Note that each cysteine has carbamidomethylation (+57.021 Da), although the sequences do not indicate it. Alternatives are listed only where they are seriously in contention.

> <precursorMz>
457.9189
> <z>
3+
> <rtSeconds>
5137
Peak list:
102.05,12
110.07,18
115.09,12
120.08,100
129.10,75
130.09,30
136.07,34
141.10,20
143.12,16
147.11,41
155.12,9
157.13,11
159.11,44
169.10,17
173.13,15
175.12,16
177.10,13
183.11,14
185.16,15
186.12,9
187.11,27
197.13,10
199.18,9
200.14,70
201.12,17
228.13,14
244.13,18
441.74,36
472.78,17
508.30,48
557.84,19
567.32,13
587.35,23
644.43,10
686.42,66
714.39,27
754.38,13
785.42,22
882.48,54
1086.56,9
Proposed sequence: VSVGFPAFYTRK, secure, 99%
Formula: C66H98N16O16 | Calculated mass: 1370.7347 Da | Precursor error: +0.1 ppm | Intensity explained: 52% | Observed mass: 1370.735 Da | Order taken from the database: V1-S2, G4-F5, Y9-R11
Peaks accounted for: 147.11: y1, 567.32: y4, 714.39: y5, 785.42: y6, 882.48: y7, 441.74: y7²⁺, 1086.56: y9, 187.11: b2, 129.10: y1-H2O, 130.09: y1-NH3, 169.10: b2-H2O, 159.11: a2, 244.13: int SVG, 120.08: immonium F, 136.07: immonium Y

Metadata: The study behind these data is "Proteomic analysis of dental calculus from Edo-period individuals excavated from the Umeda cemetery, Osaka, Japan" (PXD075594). Conditions of this sample: organism: Homo sapiens; material: dental calculus (archaeological). The peptides result from digestion with trypsin. These are HCD spectra acquired on Q Exactive Plus.